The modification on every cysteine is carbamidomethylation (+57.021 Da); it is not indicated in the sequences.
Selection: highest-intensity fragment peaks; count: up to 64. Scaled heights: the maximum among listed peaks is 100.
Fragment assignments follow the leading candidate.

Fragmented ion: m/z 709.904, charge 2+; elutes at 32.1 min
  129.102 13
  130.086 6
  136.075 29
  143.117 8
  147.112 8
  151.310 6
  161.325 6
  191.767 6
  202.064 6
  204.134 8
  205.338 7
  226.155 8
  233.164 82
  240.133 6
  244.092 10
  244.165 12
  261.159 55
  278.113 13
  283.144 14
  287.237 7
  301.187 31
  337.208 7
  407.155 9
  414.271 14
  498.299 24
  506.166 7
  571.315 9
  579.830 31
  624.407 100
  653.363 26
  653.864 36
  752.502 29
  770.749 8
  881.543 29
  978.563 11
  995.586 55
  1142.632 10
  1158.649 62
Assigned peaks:
624.41,y6
233.16,a2
1158.65,y10
995.59,y9
261.16,b2
653.86,y11 2+ isotope
579.83,y10 2+
301.19,y3
752.50,y7
136.08,imm(Y)
881.54,y8
653.36,y11 2+
498.30,y9 2+
414.27,y4
278.11,internal-YN
129.10,y1-H2O
244.17,y2
978.56,y9-NH3
244.09,internal-NE
407.16,internal-YNE
571.32,y10-NH3 2+
226.16,y2-H2O
147.11,y1
130.09,y1-NH3
Proposed peptide: IFYNEKPILGPK
Est. probability: 0.99
Formula: C69H107N15O17; Protein: ABC transporter related (Fjoh_0257, A5FNC7); Protein positions: 58-69; Observed mass: 1417.793 Da; Order taken from the database: P7-I8

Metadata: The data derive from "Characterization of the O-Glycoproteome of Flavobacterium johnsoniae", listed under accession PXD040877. The sample was obtained from Flavobacterium johnsoniae UW101. Sample details: strain: UW101; extract: SDS-PAGE gel bands, trypsin digest. Digestion: trypsin. Measurements were performed with Orbitrap Fusion Lumos as the instrument.